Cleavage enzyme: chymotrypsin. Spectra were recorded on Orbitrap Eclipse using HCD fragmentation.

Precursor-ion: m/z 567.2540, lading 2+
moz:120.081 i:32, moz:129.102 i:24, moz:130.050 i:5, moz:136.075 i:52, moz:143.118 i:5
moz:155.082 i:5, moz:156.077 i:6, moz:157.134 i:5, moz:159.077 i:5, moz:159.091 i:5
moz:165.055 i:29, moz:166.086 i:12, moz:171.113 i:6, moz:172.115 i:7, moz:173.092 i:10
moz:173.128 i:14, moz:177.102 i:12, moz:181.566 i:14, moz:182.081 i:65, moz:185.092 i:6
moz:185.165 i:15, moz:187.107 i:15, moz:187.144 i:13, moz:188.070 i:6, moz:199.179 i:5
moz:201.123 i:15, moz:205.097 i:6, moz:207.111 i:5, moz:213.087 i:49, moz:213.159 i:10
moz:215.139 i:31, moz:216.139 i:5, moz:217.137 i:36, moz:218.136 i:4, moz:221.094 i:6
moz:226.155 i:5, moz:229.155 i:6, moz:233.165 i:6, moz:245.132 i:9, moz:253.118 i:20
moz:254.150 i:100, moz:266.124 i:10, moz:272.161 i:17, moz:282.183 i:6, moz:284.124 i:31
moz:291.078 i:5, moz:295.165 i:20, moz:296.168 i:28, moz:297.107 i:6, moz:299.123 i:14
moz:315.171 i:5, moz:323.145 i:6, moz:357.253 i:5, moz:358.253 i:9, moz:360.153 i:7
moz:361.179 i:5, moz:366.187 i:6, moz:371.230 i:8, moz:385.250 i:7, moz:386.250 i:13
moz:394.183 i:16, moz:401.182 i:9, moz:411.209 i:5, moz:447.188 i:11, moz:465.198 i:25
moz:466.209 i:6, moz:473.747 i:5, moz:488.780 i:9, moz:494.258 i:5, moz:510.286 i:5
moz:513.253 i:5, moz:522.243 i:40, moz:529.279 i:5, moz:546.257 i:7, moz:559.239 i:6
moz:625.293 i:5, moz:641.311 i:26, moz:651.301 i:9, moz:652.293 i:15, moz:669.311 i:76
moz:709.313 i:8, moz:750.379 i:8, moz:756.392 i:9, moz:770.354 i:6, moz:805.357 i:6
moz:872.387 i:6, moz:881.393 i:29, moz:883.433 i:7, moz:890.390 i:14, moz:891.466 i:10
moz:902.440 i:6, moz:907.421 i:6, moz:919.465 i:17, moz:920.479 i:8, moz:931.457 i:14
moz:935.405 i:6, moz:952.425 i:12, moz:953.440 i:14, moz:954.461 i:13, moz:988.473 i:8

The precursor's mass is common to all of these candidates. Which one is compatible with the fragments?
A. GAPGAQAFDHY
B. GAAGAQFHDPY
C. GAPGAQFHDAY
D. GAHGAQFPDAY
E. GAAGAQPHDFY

Choice D, GAHGAQFPDAY. Matched b and y ions per candidate: 2 for A, 2 for B, 4 for C, 10 for D and 3 for E.

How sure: very high
Marked peaks: 182.081 = y1, 253.118 = y2, 465.198 = y4, 266.124 = b3, 323.145 = b4, 394.183 = b5, 522.243 = b6, 669.311 = b7, 881.393 = b9, 952.425 = b10, 447.188 = y4-H2O, 651.301 = b7-H2O, 935.405 = b10-NH3, 366.187 = a5, 641.311 = a7, 284.124 = internal-PDA, 360.153 = internal-FPD, 120.081 = imm. F, 136.075 = imm. Y